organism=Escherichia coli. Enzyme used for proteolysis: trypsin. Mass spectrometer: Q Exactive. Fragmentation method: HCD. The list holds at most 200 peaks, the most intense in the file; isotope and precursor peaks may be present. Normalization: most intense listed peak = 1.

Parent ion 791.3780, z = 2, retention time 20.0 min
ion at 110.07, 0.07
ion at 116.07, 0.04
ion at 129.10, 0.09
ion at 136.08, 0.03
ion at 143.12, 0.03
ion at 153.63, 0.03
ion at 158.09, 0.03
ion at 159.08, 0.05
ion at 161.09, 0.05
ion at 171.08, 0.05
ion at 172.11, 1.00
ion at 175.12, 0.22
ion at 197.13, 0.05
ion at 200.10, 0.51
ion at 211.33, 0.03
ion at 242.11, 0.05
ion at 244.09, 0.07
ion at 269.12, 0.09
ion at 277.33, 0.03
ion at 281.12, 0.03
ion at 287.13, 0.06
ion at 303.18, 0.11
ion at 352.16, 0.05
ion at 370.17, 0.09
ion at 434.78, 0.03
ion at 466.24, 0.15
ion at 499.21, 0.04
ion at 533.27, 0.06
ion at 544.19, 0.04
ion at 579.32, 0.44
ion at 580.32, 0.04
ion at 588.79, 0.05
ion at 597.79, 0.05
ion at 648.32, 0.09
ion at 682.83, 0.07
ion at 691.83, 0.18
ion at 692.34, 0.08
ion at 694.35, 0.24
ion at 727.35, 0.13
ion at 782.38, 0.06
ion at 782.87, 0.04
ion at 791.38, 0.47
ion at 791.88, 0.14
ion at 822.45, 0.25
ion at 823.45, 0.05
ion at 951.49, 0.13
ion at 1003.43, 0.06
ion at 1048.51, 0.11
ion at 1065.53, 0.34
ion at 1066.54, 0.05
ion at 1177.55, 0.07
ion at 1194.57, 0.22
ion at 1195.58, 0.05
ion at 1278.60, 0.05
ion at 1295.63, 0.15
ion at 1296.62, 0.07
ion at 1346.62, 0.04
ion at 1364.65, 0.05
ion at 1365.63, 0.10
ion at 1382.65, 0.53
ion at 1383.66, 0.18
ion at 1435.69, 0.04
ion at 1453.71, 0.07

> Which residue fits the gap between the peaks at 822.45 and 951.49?
The gap amounts to 129.04; the matching residue is glutamate (E) at residue mass 129.04.

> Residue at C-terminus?
It is arginine (R).

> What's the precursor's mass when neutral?
1580.741 Da, obtained as 2 × (m/z − 1.00728).

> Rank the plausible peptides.
(+57.02)-AASTENEKDLYQR (good)

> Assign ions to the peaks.
imm. Y at 136.08, y1-NH3 at 158.09, internal AS at 159.08, a2 at 172.11, y1 at 175.12, b2 at 200.10, internal EN at 244.09, b3-H2O at 269.12, b3 at 287.13, y2 at 303.18, b4-H2O at 370.17, y3 at 466.24, b5-H2O at 499.21, y8 2+ at 533.27, y4 at 579.32, y4 isotope at 580.32, y9-H2O 2+ at 588.79, y9 2+ at 597.79, y10 2+ at 648.32, y11-H2O 2+ at 682.83, y11 2+ at 691.83, y5 at 694.35, y12 2+ at 727.35, precursor-H2O 2+ at 782.38, precursor-NH3 2+ at 782.87, precursor 2+ at 791.38, precursor 2+ isotope at 791.88, y6 at 822.45, y6 isotope at 823.45, y7 at 951.49, b9 at 1003.43, y8-NH3 at 1048.51, y8 at 1065.53, y8 isotope at 1066.54, y9-NH3 at 1177.55, y9 at 1194.57, y9 isotope at 1195.58, y10-NH3 at 1278.60, y10 at 1295.63, y11-H2O at 1364.65, y11-NH3 at 1365.63, y11 at 1382.65, y11 isotope at 1383.66, y12-H2O at 1435.69

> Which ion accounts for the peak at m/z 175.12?
m/z 175.12 is due to y1, that is, the last residue (R), charge 1+.

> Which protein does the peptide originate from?
Respiratory nitrate reductase 1 beta chain (narH, P11349), residues 283 to 295.

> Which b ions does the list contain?
b2, b3 and b9.

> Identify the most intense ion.
The ion a2 accounts for m/z 172.11: the first 2 residues (AA), charge 1+, minus CO.